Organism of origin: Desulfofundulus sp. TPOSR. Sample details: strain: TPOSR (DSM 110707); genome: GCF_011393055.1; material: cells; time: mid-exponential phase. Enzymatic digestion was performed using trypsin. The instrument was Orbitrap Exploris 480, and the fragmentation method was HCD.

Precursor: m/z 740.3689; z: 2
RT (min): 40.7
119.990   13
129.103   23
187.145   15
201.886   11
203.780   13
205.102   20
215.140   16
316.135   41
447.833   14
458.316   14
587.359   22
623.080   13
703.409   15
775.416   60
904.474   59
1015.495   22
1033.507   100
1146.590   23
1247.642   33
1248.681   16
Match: MTTIEEGMELLGR, probability 0.99
PTMs: none; Calculated monoisotopic mass: 1478.7109 Da; Intensity explained: 78%; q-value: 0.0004; Precursor neutral mass: 1478.723 Da; Specificity: one end was not made by the enzyme
Matched peaks: 1033.507 -> y9, 775.416 -> y7, 904.474 -> y8, 316.135 -> b3-18, 1247.642 -> y11, 1146.590 -> y10, 587.359 -> y5, 1015.495 -> y9-18, 205.102 -> a2, 215.140 -> int TI, 187.145 -> int TI-28, 458.316 -> y4